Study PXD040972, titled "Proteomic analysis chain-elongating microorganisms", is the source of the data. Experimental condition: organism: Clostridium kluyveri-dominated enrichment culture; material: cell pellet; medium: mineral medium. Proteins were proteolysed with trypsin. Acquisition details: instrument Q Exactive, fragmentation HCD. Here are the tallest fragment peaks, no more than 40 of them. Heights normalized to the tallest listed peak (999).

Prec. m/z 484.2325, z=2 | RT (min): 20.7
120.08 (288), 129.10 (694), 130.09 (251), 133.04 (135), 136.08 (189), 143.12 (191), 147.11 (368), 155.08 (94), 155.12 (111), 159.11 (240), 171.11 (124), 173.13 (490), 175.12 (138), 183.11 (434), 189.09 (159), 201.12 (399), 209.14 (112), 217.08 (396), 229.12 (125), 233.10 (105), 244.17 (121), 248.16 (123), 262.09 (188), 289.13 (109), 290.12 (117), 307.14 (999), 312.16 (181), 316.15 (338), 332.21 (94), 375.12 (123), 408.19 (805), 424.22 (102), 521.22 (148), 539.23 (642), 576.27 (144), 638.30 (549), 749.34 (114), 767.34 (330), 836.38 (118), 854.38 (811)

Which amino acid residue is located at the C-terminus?
K (lysine).

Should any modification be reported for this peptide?
Yes, the following: carbamidomethylation on C7.

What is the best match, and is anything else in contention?
ISEVMTC(+57.02)K, 99%

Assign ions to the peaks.
ion	m/z
y1-H2O	129.10
y1-NH3	130.09
imm. C(cam)	133.04
y1	147.11
a2	173.13
b2-H2O	183.11
int(SE-CO)	189.09
b2	201.12
int(SE)	217.08
int(EV)	229.12
int(MT)	233.10
int(TC(+57.02))	262.09
y2-H2O	289.13
y2-NH3	290.12
y2	307.14
b3-H2O	312.16
int(SEV)	316.15
y3	408.19
y4-H2O	521.22
y4	539.23
y5	638.30
y6	767.34
y7	854.38

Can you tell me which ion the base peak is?
The peak at m/z 307.14 belongs to y2, i.e. the last 2 residues (CK), charge 1+.

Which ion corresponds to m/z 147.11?
m/z 147.11 = y1; the last residue (K), charge 1+.